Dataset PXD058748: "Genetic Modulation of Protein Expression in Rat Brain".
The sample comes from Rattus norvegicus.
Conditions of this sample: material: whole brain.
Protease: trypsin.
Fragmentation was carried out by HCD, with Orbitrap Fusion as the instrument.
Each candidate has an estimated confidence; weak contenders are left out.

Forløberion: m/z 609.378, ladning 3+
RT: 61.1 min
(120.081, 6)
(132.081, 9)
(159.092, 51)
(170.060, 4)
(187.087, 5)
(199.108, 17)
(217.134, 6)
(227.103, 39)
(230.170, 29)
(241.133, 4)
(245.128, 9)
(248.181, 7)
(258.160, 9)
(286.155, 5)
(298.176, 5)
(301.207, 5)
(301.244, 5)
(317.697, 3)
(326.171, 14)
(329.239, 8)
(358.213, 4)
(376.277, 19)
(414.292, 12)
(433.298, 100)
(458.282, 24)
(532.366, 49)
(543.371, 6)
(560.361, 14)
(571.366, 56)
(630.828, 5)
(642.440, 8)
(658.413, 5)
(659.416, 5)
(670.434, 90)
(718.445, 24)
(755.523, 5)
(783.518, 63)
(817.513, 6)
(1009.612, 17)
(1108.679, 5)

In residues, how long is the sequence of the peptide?
12 amino acid residues.

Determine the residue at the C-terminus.
It is lysine (K).

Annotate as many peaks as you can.
376.277 [y1 +K(tmt)], 433.298 [y2 +G], 532.366 [y3 +V], 718.445 [y4 +W], 817.513 [y5 +V], 329.239 [b1 +(tmt)-V], 458.282 [b2 +E], 571.366 [b3 +L], 670.434 [b4 +V], 783.518 [b5 +I], 1009.612 [b7 +PE], 1108.679 [b8 +V], 301.244 [a1], 543.371 [a3], 642.440 [a4], 755.523 [a5], 199.108 [internal PE-CO], 227.103 [internal PE], 258.160 [internal VW-CO], 286.155 [internal VW], 326.171 [internal PEV], 159.092 [imm(W)], 230.170 [intact tag]

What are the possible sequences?
(tmt)-VELVIPEVWVGK(tmt)
Posterior probability: 99%
Next best: -

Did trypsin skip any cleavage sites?
None present.